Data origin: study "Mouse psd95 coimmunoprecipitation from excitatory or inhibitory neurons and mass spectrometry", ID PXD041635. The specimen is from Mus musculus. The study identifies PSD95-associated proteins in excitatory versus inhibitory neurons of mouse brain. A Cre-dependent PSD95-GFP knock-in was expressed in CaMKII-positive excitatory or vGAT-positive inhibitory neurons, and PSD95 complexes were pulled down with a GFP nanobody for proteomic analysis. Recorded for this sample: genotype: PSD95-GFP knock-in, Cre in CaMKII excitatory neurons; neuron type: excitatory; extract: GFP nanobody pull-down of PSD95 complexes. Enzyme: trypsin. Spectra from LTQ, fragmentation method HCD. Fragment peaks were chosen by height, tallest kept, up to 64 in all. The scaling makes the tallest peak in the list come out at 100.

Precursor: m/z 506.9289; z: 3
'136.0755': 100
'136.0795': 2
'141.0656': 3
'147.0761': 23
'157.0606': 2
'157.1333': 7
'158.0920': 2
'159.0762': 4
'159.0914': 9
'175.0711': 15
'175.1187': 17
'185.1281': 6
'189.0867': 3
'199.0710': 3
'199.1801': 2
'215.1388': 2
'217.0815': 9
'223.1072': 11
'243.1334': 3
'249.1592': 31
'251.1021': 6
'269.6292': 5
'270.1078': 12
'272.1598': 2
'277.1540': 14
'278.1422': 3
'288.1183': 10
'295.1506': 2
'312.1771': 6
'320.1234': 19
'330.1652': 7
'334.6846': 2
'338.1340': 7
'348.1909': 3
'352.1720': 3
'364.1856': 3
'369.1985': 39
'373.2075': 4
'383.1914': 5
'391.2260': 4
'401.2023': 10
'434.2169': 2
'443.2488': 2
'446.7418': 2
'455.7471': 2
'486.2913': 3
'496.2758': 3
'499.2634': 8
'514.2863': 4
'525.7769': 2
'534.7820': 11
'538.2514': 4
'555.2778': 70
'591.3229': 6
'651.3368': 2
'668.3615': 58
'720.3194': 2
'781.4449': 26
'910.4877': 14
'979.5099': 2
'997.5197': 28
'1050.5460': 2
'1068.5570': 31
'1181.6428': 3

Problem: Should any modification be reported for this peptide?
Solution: No, there is none to report.

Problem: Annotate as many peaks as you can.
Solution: immonium Y at 136.0755, int AS-H2O at 141.0656, a2 at 147.0761, b2-H2O at 157.0606, int LA-CO at 157.1333, y1-NH3 at 158.0920, int AS at 159.0762, immonium W at 159.0914, b2 at 175.0711, y1 at 175.1187, int LA at 185.1281, int SE-CO at 189.0867, int SE-H2O at 199.0710, int EI-CO at 215.1388, int SE at 217.0815, int SY-CO at 223.1072, int EI at 243.1334, int YL-CO at 249.1592, int SY at 251.1021, y4-NH3++ at 269.6292, int ASE-H2O at 270.1078, int LAS at 272.1598, int YL at 277.1540, y4++ at 278.1422, int ASE at 288.1183, y2-NH3 at 295.1506, y2 at 312.1771, b3-H2O at 320.1234, int SEI at 330.1652, y5++ at 334.6846, b3 at 338.1340, int YLA at 348.1909, y3-NH3 at 352.1720, int SYL at 364.1856, y3 at 369.1985, y6++ at 391.2260, int LASE at 401.2023, int SEIL at 443.2488, y7-H2O++ at 446.7418, y7++ at 455.7471, y8++ at 499.2634, y9-H2O++ at 525.7769, y9++ at 534.7820, y4-NH3 at 538.2514, y4 at 555.2778, y10++ at 591.3229, y5-NH3 at 651.3368, y5 at 668.3615, b7-H2O at 720.3194, y6 at 781.4449, y7 at 910.4877, y8-H2O at 979.5099, y8 at 997.5197, y9-H2O at 1050.5460, y9 at 1068.5570, y10 at 1181.6428

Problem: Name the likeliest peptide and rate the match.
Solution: SSYLASEILWGHR
Chance of being right: 0.99